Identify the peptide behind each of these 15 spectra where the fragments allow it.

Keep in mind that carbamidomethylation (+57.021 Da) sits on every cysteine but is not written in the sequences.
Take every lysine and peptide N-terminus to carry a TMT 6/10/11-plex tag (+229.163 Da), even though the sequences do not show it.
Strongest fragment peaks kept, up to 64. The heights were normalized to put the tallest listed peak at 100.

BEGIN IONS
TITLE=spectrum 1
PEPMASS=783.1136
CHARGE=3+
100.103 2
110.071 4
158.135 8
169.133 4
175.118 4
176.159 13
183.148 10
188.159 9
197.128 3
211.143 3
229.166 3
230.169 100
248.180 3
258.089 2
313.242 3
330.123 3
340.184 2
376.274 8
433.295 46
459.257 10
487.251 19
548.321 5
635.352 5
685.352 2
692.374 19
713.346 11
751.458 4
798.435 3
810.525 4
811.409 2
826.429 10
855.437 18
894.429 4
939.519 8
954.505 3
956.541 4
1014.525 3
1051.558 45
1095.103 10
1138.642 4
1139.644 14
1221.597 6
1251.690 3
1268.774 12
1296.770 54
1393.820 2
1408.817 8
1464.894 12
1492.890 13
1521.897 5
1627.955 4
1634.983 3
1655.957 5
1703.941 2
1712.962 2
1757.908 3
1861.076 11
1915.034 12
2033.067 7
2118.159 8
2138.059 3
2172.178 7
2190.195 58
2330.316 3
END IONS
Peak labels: 376.274 (y(1) +K), 433.295 (y(2) +G), 548.321 (y(3) +D), 635.352 (y(4) +S), 692.374 (y(5) +G), 855.437 (y(6) +Y), 954.505 (y(7) +V), 1051.558 (y(8) +P), 1408.817 (y(9) +K), 1521.897 (y(10) +L), 1634.983 (y(11) +I), 1861.076 (y(13) +PE), 487.251 (b(2) +PC), 713.346 (b(4) +PE), 826.429 (b(5) +I), 939.519 (b(6) +L), 1296.770 (b(7) +K), 1393.820 (b(8) +P), 1492.890 (b(9) +V), 1655.957 (b(10) +Y), 1712.962 (b(11) +G), 1915.034 (b(13) +SD), 459.257 (a(2)), 685.352 (a(4)), 798.435 (a(5)), 1268.774 (a(7)), 1464.894 (a(9)), 1627.955 (a(10)), 169.133 (int(PV-CO)), 197.128 (int(PV)), 258.089 (int(CP)), 340.184 (int(PEI)), 810.525 (int(PEILK)), 230.169 (cleaved tag)
First choice: PCPEILKPVYGSDGK (almost certain)

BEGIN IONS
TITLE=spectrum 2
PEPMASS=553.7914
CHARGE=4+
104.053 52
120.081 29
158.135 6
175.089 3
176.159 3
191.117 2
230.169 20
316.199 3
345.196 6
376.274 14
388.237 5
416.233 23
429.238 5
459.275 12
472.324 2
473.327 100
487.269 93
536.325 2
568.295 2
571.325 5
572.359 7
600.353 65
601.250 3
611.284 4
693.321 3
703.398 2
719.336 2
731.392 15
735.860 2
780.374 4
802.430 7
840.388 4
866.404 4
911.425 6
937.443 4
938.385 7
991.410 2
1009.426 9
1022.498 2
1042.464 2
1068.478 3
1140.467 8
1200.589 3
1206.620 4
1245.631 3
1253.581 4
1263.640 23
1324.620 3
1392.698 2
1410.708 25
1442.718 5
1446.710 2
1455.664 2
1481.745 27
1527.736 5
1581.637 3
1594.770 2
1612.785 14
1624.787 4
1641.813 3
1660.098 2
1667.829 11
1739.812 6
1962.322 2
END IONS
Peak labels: 376.274 (y(1) +K), 473.327 (y(2) +P), 1022.498 (y(7)), 568.295 (y(8)++ +I), 1206.620 (y(9) +A), 1263.640 (y(10) +G), 1410.708 (y(11) +F), 1481.745 (y(12) +A), 1612.785 (y(13) +M), 345.196 (b(1) +D), 416.233 (b(2) +A), 487.269 (b(3) +A), 600.353 (b(4) +I), 731.392 (b(5) +M), 802.430 (b(6) +A), 1527.736 (b(13)), 1624.787 (b(14) +P), 1739.812 (b(15) +D), 571.325 (y(3)-NH3), 1245.631 (y(10)-H2O), 1392.698 (y(11)-H2O), 1594.770 (y(13)-H2O), 388.237 (a(2)), 459.275 (a(3)), 572.359 (a(4)), 703.398 (a(5)), 104.053 (imm(M)), 120.081 (imm(F)), 230.169 (cleaved tag)
First choice: DAAIMAFGAILEGPDPK and a potassium ion in place of a proton (+37.956 Da), position not fixed by the fragments (highly likely)

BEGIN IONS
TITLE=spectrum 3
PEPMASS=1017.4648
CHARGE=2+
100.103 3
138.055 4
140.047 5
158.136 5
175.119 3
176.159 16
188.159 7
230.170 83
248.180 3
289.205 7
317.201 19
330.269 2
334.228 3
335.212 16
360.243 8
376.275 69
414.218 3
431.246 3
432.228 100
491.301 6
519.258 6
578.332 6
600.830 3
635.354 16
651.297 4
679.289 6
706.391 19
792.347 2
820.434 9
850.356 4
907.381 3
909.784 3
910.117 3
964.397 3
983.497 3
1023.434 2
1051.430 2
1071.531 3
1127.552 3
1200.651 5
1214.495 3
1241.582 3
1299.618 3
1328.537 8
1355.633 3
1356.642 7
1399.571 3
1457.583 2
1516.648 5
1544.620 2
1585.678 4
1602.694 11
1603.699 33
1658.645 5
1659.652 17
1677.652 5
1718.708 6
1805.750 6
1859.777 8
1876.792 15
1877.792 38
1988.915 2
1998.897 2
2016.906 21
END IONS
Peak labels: 376.275 (y(1) +K), 491.301 (y(2) +D), 578.332 (y(3) +S), 635.354 (y(4) +G), 706.391 (y(5) +A), 820.434 (y(6) +N), 983.497 (y(7) +Y), 1127.552 (y(9) +GS), 1241.582 (y(11) +GG), 1355.633 (y(13) +GG), 1602.694 (y(15) +SC), 317.201 (b(1) +S), 432.228 (b(2) +N(+0.98)), 519.258 (b(3) +S), 679.289 (b(4) +C), 850.356 (b(7) +GGG), 907.381 (b(8) +G), 964.397 (b(9) +G), 1051.430 (b(10) +S), 1214.495 (b(11) +Y), 1328.537 (b(12) +N), 1399.571 (b(13) +A), 1658.645 (b(16) +GSD), 1585.678 (y(15)-NH3), 414.218 (b(2)-H2O), 289.205 (a(1)), 651.297 (a(4)), 1023.434 (a(10)), 230.170 (cleaved tag)
First choice: SN(+0.98)SCGGGGGSYNAGSDK (almost certain)

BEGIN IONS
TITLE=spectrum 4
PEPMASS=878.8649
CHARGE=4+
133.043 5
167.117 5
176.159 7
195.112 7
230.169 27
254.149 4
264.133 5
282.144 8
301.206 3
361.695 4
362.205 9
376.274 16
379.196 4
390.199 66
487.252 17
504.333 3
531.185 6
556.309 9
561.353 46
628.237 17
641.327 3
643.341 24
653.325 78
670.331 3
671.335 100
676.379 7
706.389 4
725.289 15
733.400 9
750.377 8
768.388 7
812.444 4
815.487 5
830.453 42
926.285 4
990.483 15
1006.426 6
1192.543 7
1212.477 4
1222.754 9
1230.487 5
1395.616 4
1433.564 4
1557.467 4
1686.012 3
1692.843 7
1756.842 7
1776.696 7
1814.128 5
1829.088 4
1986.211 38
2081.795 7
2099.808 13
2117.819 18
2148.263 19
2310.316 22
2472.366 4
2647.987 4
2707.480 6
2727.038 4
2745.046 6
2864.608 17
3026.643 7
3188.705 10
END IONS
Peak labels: 376.274 (y(1) +K), 504.333 (y(2) +Q), 561.353 (y(3) +G), 676.379 (y(4) +D), 733.400 (y(5) +G), 830.453 (y(6) +P), 990.483 (y(7) +C), 1192.543 (y(9) +SD), 2117.819 (y(17)), 2647.987 (y(22)), 2745.046 (y(23) +P), 390.199 (b(1) +C), 487.252 (b(2) +P), 671.335 (b(4) +PS), 768.388 (b(5) +P), 1395.616 (b(11)), 812.444 (y(6)-H2O), 2099.808 (y(17)-H2O), 2727.038 (y(23)-H2O), 653.325 (b(4)-H2O), 750.377 (b(5)-H2O), 362.205 (a(1)), 556.309 (a(3)), 643.341 (a(4)), 167.117 (int(PP-CO)), 195.112 (int(PP)), 264.133 (int(PPS-H2O)), 282.144 (int(PPS)), 379.196 (int(PPSP)), 531.185 (int(PSCAD)), 628.237 (int(PPSCAD)), 133.043 (imm(C(cam))), 230.169 (cleaved tag)
First choice: CPPSPPPSCADPEDSCALDSDCPGDGQK and a calcium ion in place of two protons (+37.947 Da), position not fixed by the fragments (highly likely)

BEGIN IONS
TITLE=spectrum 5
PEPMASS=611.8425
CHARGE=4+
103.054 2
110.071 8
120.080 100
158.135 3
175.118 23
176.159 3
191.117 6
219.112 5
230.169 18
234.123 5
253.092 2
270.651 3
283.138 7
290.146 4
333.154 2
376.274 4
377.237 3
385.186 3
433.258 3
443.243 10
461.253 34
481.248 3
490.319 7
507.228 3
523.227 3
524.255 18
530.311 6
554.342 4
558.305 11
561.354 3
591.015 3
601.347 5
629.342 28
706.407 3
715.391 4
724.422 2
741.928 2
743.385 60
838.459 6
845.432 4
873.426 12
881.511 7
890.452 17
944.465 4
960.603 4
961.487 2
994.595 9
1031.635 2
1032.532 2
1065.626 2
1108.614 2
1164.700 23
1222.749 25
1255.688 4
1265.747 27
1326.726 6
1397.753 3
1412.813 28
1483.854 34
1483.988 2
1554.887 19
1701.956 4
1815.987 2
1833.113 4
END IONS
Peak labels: 175.118 (y(1) +R), 290.146 (y(2) +D), 524.255 (y(4) +PH), 881.511 (y(5) +K), 994.595 (y(6) +L), 554.342 (y(7)++ +L), 1164.700 (y(8) +G), 1265.747 (y(9) +T), 1412.813 (y(10) +F), 1483.854 (y(11) +A), 1554.887 (y(12) +A), 1701.956 (y(13) +F), 1815.987 (y(14) +N), 461.253 (b(3) +SGS), 558.305 (b(4) +P), 629.342 (b(5) +A), 743.385 (b(6) +N), 890.452 (b(7) +F), 961.487 (b(8) +A), 1032.532 (b(9) +A), 507.228 (y(4)-NH3), 443.243 (b(3)-H2O), 873.426 (b(7)-NH3), 944.465 (b(8)-NH3), 433.258 (a(3)), 530.311 (a(4)), 601.347 (a(5)), 715.391 (a(6)), 191.117 (int(FA-CO)), 219.112 (int(FA)), 253.092 (int(HD)), 283.138 (int(PAN)), 333.154 (int(ANF)), 110.071 (imm(H)), 120.080 (imm(F)), 230.169 (cleaved tag)
First choice: SGSPANFAAFTGLLKPHDR (almost certain)

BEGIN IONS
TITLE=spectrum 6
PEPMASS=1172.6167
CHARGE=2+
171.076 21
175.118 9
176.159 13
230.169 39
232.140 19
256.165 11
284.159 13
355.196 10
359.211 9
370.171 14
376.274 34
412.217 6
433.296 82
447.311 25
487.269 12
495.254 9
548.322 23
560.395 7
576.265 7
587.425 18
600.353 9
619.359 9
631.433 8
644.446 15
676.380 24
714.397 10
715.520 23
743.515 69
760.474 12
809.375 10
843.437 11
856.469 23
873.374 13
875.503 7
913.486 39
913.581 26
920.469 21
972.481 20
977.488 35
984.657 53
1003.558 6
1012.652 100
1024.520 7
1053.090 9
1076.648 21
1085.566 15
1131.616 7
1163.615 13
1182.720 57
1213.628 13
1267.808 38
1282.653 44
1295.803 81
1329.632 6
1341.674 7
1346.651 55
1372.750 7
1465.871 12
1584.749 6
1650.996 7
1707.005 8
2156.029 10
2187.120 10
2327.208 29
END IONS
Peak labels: 376.274 (y(1) +K), 447.311 (y(2) +A), 560.395 (y(3) +I), 631.433 (y(4) +A), 760.474 (y(5) +E), 875.503 (y(6) +D), 1003.558 (y(7) +Q), 1131.616 (y(8) +Q), 1372.750 (y(10) +LQ), 359.211 (b(1) +E), 487.269 (b(2) +Q), 600.353 (b(3) +L), 714.397 (b(4) +N), 843.437 (b(5) +E), 972.481 (b(6) +E), 1085.566 (b(7) +L), 1213.628 (b(8) +Q), 1341.674 (b(9) +Q), 1163.615 (prec-H2O++), 230.169 (cleaved tag)
First choice: EQLNEELQQQDEAIAK (highly likely)

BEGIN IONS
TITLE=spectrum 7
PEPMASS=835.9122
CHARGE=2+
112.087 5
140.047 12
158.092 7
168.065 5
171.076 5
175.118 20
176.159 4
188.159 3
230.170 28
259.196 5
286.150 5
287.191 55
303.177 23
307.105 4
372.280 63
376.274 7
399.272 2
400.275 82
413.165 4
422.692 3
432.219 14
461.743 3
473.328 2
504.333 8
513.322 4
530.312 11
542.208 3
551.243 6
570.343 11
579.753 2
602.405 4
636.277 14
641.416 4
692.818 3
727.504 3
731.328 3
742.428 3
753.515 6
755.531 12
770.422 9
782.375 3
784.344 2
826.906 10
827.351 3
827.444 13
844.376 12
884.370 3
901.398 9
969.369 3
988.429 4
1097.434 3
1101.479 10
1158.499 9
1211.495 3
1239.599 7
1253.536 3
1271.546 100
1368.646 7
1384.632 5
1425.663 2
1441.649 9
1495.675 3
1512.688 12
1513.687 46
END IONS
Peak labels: 175.118 (y(1) +R), 303.177 (y(3) +GA), 432.219 (y(4) +E), 731.328 (y(7) +P(+15.99)GE), 844.376 (y(8) +P(+15.99)), 422.692 (y(8)++), 901.398 (y(9) +G), 988.429 (y(10) +S), 1101.479 (y(11) +P(+15.99)), 551.243 (y(11)++), 1158.499 (y(12) +G), 579.753 (y(12)++), 1271.546 (y(13) +P(+15.99)), 636.277 (y(13)++), 1384.632 (y(14) +L), 692.818 (y(14)++), 287.191 (b(1) +G), 400.275 (b(2) +L), 513.322 (b(3) +P(+15.99)), 570.343 (b(4) +G), 770.422 (b(6) +P(+15.99)S), 827.444 (b(7) +G), 1239.599 (b(11)), 1368.646 (b(12) +E), 1425.663 (b(13) +G), 158.092 (y(1)-NH3), 286.150 (y(3)-NH3), 827.351 (y(8)-NH3), 884.370 (y(9)-NH3), 1253.536 (y(13)-H2O), 259.196 (a(1)), 372.280 (a(2)), 742.428 (a(6)), 826.906 (prec-H2O++), 171.076 (int(P(+15.99)G)), 413.165 (int(P(+15.99)P(+15.99)GE)), 542.208 (int(P(+15.99)P(+15.99)GEE)), 112.087 (imm(R-NH3)), 230.170 (cleaved tag)
First choice: GLP(+15.99)GP(+15.99)SGP(+15.99)P(+15.99)GEEGAR (more likely than not)

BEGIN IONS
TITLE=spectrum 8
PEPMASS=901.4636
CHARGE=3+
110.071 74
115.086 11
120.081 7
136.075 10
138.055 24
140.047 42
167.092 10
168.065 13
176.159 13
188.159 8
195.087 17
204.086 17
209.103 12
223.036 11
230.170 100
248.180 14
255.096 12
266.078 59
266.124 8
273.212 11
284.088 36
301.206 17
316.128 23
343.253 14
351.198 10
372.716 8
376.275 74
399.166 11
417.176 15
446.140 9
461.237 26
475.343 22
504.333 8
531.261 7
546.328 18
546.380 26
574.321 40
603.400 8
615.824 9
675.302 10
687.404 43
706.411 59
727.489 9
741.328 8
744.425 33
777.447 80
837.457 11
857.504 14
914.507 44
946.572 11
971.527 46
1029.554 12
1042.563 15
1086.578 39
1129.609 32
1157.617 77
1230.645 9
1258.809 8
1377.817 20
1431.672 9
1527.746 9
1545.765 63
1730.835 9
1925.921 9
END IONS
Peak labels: 376.275 (y(1) +K), 475.343 (y(2) +V), 546.380 (y(3) +A), 706.411 (y(4) +C), 777.447 (y(5) +A), 914.507 (y(6) +H), 971.527 (y(7) +G), 1042.563 (y(8) +A), 1230.645 (y(10) +TS), 615.824 (y(10)++), 1545.765 (y(12) +PW(+31.99)), 1730.835 (y(15) +GGA), 301.206 (b(1) +A), 461.237 (b(2) +C), 574.321 (b(3) +I), 687.404 (b(4) +I), 744.425 (b(5) +G), 857.504 (b(6) +L), 1029.554 (b(8) +DG), 1086.578 (b(9) +G), 1157.617 (b(10) +A), 1925.921 (b(17)), 1431.672 (y(11)-NH3), 1527.746 (y(12)-H2O), 273.212 (a(1)), 546.328 (a(3)), 167.092 (int(GH-CO)), 195.087 (int(GH)), 209.103 (int(HA)), 266.124 (int(AGH)), 316.128 (int(PW(+31.99))), 399.166 (int(PW(+31.99)T-H2O)), 417.176 (int(PW(+31.99)T)), 110.071 (imm(H)), 230.170 (cleaved tag)
First choice: ACIIGLDGGAPW(+31.99)TSAGHACAVK (highly likely)

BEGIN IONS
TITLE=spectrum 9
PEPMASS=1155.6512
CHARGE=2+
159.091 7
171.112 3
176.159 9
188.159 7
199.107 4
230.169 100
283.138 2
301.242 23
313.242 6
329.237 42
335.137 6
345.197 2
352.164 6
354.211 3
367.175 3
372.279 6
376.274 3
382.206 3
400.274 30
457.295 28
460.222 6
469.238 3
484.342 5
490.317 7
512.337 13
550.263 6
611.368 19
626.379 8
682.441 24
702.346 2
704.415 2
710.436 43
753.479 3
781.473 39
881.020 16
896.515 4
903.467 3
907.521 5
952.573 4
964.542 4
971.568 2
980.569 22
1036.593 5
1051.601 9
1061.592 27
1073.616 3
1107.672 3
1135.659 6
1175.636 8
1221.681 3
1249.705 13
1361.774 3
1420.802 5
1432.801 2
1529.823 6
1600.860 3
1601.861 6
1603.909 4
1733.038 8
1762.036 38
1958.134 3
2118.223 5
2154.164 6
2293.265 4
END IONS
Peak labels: 352.164 (y(2) +WF), 550.263 (y(4) +PT), 907.521 (y(5) +K), 964.542 (y(6) +G), 1061.592 (y(7) +P), 1175.636 (y(8) +N), 1529.823 (y(12)), 1600.860 (y(13) +A), 329.237 (b(1) +V), 400.274 (b(2) +A), 457.295 (b(3) +G), 611.368 (b(5) +PG), 710.436 (b(6) +V), 781.473 (b(7) +A), 1036.593 (b(10) +PTG), 1135.659 (b(11) +V), 1249.705 (b(12) +N), 881.020 (b(15)++ +PGK), 301.242 (a(1)), 372.279 (a(2)), 682.441 (a(6)), 753.479 (a(7)), 1107.672 (a(11)), 171.112 (int(VA)), 199.107 (int(PT)), 283.138 (int(AGPG)), 469.238 (int(PTGVN)), 512.337 (int(PGK)), 626.379 (int(NPGK)), 896.515 (int(PGKPTW)), 159.091 (imm(W)), 230.169 (cleaved tag)
First choice: VAGPGVAPTGVNPGKPTWF (almost certain)

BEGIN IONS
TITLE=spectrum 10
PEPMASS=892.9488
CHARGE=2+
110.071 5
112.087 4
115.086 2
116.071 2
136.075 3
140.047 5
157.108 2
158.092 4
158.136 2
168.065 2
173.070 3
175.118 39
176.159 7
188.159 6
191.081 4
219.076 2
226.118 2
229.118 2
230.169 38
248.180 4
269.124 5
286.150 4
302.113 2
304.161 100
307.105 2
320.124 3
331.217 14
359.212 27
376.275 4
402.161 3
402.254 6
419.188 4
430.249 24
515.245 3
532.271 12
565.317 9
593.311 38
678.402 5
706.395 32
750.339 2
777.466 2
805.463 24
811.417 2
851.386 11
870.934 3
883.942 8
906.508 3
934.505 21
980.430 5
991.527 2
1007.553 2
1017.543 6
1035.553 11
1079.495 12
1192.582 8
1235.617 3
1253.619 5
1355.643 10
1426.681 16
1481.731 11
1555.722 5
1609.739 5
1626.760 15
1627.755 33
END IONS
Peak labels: 175.118 (y(1) +R), 304.161 (y(2) +E), 419.188 (y(3) +D), 532.271 (y(4) +I), 750.339 (y(5) +W(+31.99)), 851.386 (y(6) +T), 980.430 (y(7) +E), 1079.495 (y(8) +V), 1192.582 (y(9) +I), 1355.643 (y(10) +Y), 1426.681 (y(11) +A), 359.212 (b(1) +E), 430.249 (b(2) +A), 593.311 (b(3) +Y), 706.395 (b(4) +I), 805.463 (b(5) +V), 934.505 (b(6) +E), 1035.553 (b(7) +T), 1253.619 (b(8) +W(+31.99)), 1481.731 (b(10) +ID), 157.108 (y(1)-H2O), 158.092 (y(1)-NH3), 286.150 (y(2)-H2O), 402.161 (y(3)-NH3), 515.245 (y(4)-NH3), 1017.543 (b(7)-H2O), 1235.617 (b(8)-H2O), 331.217 (a(1)), 402.254 (a(2)), 565.317 (a(3)), 678.402 (a(4)), 777.466 (a(5)), 906.508 (a(6)), 1007.553 (a(7)), 883.942 (prec-H2O++), 229.118 (int(VE)), 302.113 (int(TW(+31.99)-H2O)), 320.124 (int(TW(+31.99))), 112.087 (imm(R-NH3)), 136.075 (imm(Y)), 230.169 (cleaved tag)
First choice: EAYIVETW(+31.99)IDER (highly likely)

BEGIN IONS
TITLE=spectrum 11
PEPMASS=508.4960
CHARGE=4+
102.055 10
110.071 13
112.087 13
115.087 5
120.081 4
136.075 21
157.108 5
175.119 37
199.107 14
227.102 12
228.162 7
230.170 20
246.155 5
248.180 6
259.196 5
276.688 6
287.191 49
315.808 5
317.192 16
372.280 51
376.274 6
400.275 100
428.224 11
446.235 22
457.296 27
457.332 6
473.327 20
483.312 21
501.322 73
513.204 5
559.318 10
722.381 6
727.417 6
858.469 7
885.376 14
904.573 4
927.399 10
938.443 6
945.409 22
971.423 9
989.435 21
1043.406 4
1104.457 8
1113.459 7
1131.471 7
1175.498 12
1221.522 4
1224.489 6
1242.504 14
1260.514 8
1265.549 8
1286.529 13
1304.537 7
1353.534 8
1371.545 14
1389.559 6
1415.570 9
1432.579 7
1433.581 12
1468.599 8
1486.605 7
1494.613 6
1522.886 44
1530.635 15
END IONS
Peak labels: 175.119 (y(1) +R), 246.155 (y(2) +A), 317.192 (y(3) +A), 446.235 (y(4) +E), 559.318 (y(5) +L), 722.381 (y(6) +Y), 1175.498 (y(10)), 1304.537 (y(11) +E), 1433.581 (y(12) +E), 1530.635 (y(13) +P), 287.191 (b(1) +G), 400.275 (b(2) +L), 501.322 (b(3) +T), 727.417 (b(5) +PE), 157.108 (y(1)-H2O), 428.224 (y(4)-H2O), 1286.529 (y(11)-H2O), 1415.570 (y(12)-H2O), 483.312 (b(3)-H2O), 259.196 (a(1)), 372.280 (a(2)), 473.327 (a(3)), 199.107 (int(TP)), 227.102 (int(PE)), 102.055 (imm(E)), 112.087 (imm(R-NH3)), 136.075 (imm(Y)), 230.170 (cleaved tag)
First choice: GLTPEEADTQYLEAAR, carrying a potassium ion in place of a proton (+37.956 Da) at an undetermined site (highly likely)

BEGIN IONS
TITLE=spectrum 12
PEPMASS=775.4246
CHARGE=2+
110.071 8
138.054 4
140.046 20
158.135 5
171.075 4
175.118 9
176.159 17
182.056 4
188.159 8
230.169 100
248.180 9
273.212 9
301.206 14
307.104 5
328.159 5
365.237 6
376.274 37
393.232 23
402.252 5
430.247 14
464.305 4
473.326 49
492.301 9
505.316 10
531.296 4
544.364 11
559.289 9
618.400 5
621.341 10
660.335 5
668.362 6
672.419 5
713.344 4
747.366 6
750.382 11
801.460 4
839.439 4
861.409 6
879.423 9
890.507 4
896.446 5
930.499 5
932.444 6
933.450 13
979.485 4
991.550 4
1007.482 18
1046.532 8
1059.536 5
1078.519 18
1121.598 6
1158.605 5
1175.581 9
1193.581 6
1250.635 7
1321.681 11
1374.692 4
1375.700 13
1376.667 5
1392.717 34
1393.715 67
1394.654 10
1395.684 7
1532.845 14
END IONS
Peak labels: 376.274 (y(1) +K), 505.316 (y(2) +Q(+0.98)), 618.400 (y(3) +L), 890.507 (y(6) +SNA), 991.550 (y(7) +T), 301.206 (b(1) +A), 430.247 (b(2) +E), 559.289 (b(3) +E), 660.335 (b(4) +T), 747.366 (b(5) +S), 861.409 (b(6) +N), 932.444 (b(7) +A), 273.212 (a(1)), 402.252 (a(2)), 531.296 (a(3)), 230.169 (cleaved tag)
First choice: AEETSNALQ(+0.98)K (almost certain)

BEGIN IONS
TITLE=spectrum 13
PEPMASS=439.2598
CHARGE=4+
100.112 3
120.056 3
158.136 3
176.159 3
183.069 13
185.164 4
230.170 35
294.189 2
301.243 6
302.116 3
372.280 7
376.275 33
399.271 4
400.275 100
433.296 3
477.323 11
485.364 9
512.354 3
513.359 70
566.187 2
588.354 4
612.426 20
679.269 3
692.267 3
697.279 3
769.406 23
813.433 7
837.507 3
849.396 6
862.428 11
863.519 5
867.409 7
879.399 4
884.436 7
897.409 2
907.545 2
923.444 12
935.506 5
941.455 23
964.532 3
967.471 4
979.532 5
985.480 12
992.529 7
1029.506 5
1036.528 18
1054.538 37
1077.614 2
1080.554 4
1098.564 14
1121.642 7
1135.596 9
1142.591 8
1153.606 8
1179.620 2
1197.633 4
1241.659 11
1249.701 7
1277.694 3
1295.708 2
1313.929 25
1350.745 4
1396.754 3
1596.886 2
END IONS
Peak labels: 376.275 (y(1) +K), 477.323 (y(2) +T), 1029.506 (y(7)), 1142.591 (y(8) +L), 1241.659 (y(9) +V), 400.275 (b(2) +VA), 513.359 (b(3) +L), 612.426 (b(4) +V), 979.532 (b(7) +LTD(+37.95)), 1277.694 (b(10) +GIQ), 588.354 (y(3)-NH3), 294.189 (y(3)-H2O++), 301.243 (a(1)), 372.280 (a(2)), 485.364 (a(3)), 1249.701 (a(10)), 230.170 (cleaved tag)
First choice: VALVLTDGIQTK with a calcium ion in place of two protons (+37.947 Da) (unlocalised) (highly likely)

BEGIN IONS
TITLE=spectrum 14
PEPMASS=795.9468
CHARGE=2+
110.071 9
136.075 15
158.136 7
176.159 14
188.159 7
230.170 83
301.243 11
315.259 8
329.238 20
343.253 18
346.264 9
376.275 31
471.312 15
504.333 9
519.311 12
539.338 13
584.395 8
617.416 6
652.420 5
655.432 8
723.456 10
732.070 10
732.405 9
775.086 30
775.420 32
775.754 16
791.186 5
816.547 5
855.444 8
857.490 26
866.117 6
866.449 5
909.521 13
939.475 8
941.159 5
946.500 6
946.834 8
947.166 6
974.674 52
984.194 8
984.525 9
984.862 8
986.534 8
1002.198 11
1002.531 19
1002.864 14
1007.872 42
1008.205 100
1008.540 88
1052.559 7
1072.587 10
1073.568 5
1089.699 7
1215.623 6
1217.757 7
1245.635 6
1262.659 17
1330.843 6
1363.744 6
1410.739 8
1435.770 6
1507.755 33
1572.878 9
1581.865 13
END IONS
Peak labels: 376.275 (y(1) +K), 539.338 (y(2) +Y), 652.420 (y(3) +L), 723.456 (y(4) +A), 909.521 (y(6) +GE), 1072.587 (y(7) +Y), 1262.659 (y(8) +W(+3.99)), 329.238 (b(1) +V), 519.311 (b(2) +W(+3.99)), 939.475 (b(6)), 1052.559 (b(7) +L), 1215.623 (b(8) +Y), 1245.635 (y(8)-NH3), 301.243 (a(1)), 136.075 (imm(Y)), 230.170 (cleaved tag)
First choice: VW(+3.99)YGEALYK (highly likely)

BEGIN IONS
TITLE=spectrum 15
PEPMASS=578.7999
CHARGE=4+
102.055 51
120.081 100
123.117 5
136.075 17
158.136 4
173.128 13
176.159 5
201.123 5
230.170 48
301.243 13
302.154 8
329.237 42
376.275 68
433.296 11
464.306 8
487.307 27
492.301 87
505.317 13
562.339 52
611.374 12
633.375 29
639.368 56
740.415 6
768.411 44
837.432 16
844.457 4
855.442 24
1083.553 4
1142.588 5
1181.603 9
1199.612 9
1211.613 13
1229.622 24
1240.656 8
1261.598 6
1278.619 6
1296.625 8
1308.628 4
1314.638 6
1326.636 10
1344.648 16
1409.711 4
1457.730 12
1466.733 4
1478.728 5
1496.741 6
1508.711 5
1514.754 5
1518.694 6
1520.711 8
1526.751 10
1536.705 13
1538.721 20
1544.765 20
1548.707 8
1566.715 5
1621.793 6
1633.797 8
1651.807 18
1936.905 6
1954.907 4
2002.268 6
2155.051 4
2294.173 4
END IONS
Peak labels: none made
First choice: none found

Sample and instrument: Derived from Nematostella vectensis. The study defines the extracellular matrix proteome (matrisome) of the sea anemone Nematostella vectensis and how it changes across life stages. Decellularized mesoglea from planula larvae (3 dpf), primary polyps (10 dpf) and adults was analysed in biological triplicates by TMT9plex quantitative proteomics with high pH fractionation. Enzyme: trypsin. These spectra were measured on Q Exactive.